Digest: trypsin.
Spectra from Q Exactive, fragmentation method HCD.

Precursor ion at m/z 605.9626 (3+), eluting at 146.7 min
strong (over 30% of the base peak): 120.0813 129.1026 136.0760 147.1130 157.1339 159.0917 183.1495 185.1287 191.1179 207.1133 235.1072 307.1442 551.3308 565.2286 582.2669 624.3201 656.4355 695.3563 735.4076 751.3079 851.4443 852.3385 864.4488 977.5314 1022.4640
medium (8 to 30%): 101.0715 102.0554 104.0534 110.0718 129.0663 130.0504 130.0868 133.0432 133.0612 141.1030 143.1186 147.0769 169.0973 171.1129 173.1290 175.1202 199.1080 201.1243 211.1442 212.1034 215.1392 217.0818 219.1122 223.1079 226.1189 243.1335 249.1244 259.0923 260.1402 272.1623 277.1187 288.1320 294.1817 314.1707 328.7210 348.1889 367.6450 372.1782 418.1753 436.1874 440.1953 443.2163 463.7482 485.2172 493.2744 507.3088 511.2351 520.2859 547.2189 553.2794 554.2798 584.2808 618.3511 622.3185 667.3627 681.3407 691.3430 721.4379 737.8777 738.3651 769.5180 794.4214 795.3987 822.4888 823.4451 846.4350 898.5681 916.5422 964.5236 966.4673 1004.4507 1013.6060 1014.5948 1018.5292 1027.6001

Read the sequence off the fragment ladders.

The neutral mass calculated from the precursor m/z 605.9626 and charge 3+ is 1814.866 Da.

y ions: C-terminus first, starting mass water plus a proton (19.018):
y1 147.1130: +128.0952 = K
y2 307.1442: +160.0312 = C(+57.02)
y3 436.1874: +129.0432 = E
y4 565.2286: +129.0412 = E
y5 751.3079: +186.0793 = W
y? 1022.4640: +271.1561 = an unresolved gap
Final y -> MH+: 793.41 = an unresolved gap

With a proton (1.007) as the starting point, the b ladder from the N-terminus reads:
b2 211.1442: +210.1369 = a gap that may be L/I + P (this step gives no order)
b? 553.2794: +342.1352 = an unresolved gap
b? 624.3201: +71.0407 = A
b? 695.3563: +71.0362 = A
b? 794.4214: +99.0651 = V
b? 851.4443: +57.0229 = G
b? 964.5236: +113.0793 = L/I

b 964.5236 plus y 751.3079 differs from the neutral mass plus two protons by 101.05 = T

That gives {210.1369}{342.1352}AAVGLTWEEC(cam)K; these steps do not settle the rest. Each L may be isoleucine.

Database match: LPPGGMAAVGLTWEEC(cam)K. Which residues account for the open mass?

Gap 210.1369 -> LP (210.137)
Gap 342.1352 -> PGGM (342.136)
Whole peptide: calculated 1814.870 Da, measured 1814.866.

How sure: secure
Ion assignments: 695.3563 (b8) | 751.3079 (y5) | 1022.4640 (y8) | 565.2286 (y4) | 307.1442 (y2) | 851.4443 (b10) | 183.1495 (a2) | 147.1130 (y1) | 129.1026 (y1-H2O) | 624.3201 (b7) | 159.0917 (imm W) | 211.1442 (b2) | 418.1753 (y3-H2O) | 436.1874 (y3) | 794.4214 (b9) | 104.0534 (imm M) | 130.0868 (y1-NH3) | 1004.4507 (y8-H2O) | 511.2351 (int PPGGMA) | 440.1953 (int PPGGM) | 547.2189 (y4-H2O) | 667.3627 (a8) | 485.2172 (int PGGMAA) | 367.6450 (y5-NH3²⁺) | 823.4451 (a10) | 102.0554 (imm E) | 272.1623 (int GLT) | 964.5236 (b11) | 133.0432 (imm C(cam)) | 212.1034 (int PGG) | 553.2794 (b6)
Probably co-isolated: SFLELEAQFK, 2+, precursor 606.32. Ions: 235.1072 (b2) | 294.1817 (y2) | 348.1889 (b3) | 493.2744 (y4) | 622.3185 (y5) | 735.4076 (y6) | 864.4488 (y7) | 977.5314 (y8)